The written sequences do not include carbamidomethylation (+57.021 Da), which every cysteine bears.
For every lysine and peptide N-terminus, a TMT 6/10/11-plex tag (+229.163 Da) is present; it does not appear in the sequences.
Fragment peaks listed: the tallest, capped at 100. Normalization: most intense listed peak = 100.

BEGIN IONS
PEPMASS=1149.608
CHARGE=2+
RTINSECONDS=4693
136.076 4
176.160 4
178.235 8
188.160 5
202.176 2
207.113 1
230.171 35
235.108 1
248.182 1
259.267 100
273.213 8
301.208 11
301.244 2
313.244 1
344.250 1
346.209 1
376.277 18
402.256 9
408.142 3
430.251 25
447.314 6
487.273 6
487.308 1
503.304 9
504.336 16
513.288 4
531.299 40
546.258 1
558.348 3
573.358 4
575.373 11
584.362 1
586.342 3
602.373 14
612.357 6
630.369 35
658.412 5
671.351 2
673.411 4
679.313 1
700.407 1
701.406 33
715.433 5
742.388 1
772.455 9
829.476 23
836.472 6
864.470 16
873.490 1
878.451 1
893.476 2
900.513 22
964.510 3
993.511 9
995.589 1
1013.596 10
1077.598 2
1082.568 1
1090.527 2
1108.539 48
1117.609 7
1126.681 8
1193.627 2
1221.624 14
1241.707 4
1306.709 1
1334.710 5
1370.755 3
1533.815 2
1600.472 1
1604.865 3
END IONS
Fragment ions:
136.076: imm Y
207.113: internal AY-CO
230.171: whole tag
235.108: internal AY
273.213: a1+
301.208: b1+
376.277: y1+
402.256: a2+
408.142: internal YED
430.251: b2+
447.314: y2+
487.308: y3-NH3+
503.304: a3+
504.336: y3+
513.288: b3-H2O+
531.299: b3+
558.348: y4-NH3+
575.373: y4+
602.373: a4+
612.357: b4-H2O+
630.369: b4+
658.412: y5-CH4SO+
673.411: a5+
701.406: b5+
715.433: y6-CH4SO+
772.455: y7-CH4SO+
829.476: y8-CH4SO+
836.472: a6+
864.470: b6+
893.476: y8+
900.513: y9-CH4SO+
964.510: y9+
993.511: b7+
1013.596: y10-CH4SO+
1077.598: y10+
1090.527: b8-H2O+
1108.539: b8+
1117.609: parent-CH4SO++
1126.681: y11-CH4SO+
1193.627: a9+
1221.624: b9+
1241.707: y12-CH4SO+
1306.709: a10+
1334.710: b10+
1370.755: y13-CH4SO+
1533.815: y14-CH4SO+
Interpretation: AETVAYEDLLAGGGM[Oxidation]AGAK, firm
Calculated mass: 2297.1979 Da | Explained intensity: 77% | Bonds covered: 15 of 18 | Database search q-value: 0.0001 | Species: Bacillus subtilis

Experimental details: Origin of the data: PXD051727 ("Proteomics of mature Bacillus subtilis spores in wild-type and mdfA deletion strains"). Taxonomy: Bacillus subtilis PY79. Sample conditions: strain: PY79; material: mature spores; extract: high pH reversed-phase peptide fraction; fraction: 3. Proteolysis was carried out with trypsin. Acquisition instrument: Orbitrap Fusion.